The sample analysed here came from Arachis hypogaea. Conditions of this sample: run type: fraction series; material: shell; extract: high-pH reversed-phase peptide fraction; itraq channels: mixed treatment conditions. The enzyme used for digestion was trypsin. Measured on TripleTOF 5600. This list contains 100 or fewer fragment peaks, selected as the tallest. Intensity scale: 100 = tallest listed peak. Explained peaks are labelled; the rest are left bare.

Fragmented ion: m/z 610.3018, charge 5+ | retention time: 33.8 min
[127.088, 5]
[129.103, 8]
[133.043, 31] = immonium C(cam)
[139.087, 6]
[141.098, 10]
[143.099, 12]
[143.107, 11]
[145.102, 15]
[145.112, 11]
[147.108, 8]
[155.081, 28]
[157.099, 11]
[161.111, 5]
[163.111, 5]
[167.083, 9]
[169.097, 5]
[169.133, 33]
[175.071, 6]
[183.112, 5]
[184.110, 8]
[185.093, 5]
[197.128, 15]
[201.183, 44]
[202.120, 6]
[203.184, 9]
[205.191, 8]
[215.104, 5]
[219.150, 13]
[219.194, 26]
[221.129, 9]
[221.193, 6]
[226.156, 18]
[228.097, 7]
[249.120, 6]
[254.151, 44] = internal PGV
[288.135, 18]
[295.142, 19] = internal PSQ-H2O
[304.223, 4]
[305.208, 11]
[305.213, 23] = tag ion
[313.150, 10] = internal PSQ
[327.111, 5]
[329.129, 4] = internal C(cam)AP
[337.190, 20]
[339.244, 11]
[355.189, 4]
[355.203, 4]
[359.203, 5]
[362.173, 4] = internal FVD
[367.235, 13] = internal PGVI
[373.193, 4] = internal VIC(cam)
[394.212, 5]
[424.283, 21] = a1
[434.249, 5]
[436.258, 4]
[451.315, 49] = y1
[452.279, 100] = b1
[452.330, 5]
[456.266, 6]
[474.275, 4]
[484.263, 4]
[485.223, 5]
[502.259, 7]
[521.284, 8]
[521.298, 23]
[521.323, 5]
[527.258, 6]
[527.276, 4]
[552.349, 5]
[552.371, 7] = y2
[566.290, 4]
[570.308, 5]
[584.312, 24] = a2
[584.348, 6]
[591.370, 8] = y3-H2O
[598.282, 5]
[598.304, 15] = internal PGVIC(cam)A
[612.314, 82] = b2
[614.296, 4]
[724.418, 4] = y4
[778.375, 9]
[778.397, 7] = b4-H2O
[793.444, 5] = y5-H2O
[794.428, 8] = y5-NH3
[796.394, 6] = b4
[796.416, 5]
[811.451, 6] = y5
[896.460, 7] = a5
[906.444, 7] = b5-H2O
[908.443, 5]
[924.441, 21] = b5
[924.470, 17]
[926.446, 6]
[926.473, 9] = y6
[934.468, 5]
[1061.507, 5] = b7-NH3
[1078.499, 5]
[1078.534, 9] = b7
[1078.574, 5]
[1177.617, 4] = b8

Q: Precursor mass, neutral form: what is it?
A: Computed: 3046.473 Da. Method: (m/z − 1.00728) × 5.

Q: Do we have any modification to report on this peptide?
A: Yes, list an iTRAQ 8-plex tag on the N-terminus, carbamidomethylation on C2, carbamidomethylation on C10 and an iTRAQ 8-plex tag on K23.

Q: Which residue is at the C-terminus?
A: Lysine (K).

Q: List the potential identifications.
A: (itraq8)-FC(cam)PSQPGVIC(cam)APVGTFVDSDGTK(itraq8) - 99%

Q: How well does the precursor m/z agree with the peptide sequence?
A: We calculate m/z 610.3143, so the error is -20.6 ppm.

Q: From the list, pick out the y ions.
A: y1, y2, y4, y5 and y6.

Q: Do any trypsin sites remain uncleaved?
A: None.